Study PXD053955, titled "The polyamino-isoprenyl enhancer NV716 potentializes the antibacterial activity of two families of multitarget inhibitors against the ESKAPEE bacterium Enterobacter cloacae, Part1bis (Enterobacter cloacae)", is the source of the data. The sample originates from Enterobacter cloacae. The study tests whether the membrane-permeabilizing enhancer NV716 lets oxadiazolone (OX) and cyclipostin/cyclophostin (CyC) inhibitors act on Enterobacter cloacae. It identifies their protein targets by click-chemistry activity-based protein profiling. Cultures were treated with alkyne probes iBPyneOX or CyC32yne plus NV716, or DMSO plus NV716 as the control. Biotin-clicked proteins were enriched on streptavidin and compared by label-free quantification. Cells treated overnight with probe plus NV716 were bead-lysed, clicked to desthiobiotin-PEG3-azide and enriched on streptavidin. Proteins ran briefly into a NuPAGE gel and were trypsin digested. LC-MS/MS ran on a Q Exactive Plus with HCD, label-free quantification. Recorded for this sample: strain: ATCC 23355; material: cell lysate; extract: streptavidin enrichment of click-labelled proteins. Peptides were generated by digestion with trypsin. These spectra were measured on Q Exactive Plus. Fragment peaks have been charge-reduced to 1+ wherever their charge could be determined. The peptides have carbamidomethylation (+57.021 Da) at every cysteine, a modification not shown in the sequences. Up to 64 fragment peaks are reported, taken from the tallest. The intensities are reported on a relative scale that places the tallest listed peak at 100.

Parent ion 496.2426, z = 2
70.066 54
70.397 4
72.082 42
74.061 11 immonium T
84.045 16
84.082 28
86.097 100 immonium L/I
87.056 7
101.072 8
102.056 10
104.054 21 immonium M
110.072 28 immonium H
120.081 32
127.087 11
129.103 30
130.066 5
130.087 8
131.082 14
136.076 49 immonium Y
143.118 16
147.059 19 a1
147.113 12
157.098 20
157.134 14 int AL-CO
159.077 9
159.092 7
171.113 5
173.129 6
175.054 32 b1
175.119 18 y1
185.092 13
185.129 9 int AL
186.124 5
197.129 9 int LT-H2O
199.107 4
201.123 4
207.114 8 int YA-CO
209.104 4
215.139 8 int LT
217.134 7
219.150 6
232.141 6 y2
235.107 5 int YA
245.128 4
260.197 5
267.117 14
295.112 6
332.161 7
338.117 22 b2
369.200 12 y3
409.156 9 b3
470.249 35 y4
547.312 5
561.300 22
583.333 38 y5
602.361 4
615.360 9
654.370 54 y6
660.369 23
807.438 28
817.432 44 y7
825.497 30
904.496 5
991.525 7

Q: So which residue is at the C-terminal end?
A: Arginine, R.

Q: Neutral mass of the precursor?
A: By the relation M = (m/z − 1.00728) × 2, M is 990.471 Da.

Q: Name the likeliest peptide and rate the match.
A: (+43.01)-MYALTHGR [0.85]

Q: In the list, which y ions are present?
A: y1, y2, y3, y4, y5, y6 and y7.

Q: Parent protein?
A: N-acetylglucosamine-6-phosphate deacetylase (nagA_1, A0A156W5J7), residues 1 to 8; the same sequence is also encoded elsewhere (other genes: 8).

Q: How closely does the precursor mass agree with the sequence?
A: Compared with the calculated m/z (496.2425), the error amounts to +0.1 ppm.